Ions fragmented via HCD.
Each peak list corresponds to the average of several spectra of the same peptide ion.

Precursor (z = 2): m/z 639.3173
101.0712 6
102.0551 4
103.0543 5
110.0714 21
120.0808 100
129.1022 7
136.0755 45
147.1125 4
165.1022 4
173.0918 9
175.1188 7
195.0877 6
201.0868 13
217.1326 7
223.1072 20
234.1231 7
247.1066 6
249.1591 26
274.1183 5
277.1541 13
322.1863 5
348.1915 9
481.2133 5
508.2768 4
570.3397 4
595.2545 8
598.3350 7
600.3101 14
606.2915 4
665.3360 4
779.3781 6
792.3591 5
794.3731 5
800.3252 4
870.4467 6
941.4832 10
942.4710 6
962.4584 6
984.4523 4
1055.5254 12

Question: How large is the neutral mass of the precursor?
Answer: 1276.620 Da [(m/z − 1.00728) × 2].

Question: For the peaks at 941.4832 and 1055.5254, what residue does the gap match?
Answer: The separation is 114.0422, consistent with asparagine (N) at residue mass 114.0429.

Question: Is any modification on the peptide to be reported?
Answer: No reportable modification.

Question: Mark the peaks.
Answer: 223.1072 is y2+ +FG, 277.1541 is b2+ +LY, 348.1915 is b3+ +A, 598.3350 is b5+ +IH, 870.4467 is b8+ +GTN, 941.4832 is b9+ +A, 1055.5254 is b10+ +N, 800.3252 is y8-NH3+, 984.4523 is y10-NH3+, 249.1591 is a2+, 570.3397 is a5+, 195.0877 is internal HG, 322.1863 is internal AIH, 110.0714 is Imm-H, 120.0808 is Imm-F, 136.0755 is Imm-Y, 942.4710 is b9+ isotope

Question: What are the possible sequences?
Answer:
  LYAIHGTNANFG: very strong, 99%

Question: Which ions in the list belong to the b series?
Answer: b2, b3, b5, b8, b9 and b10.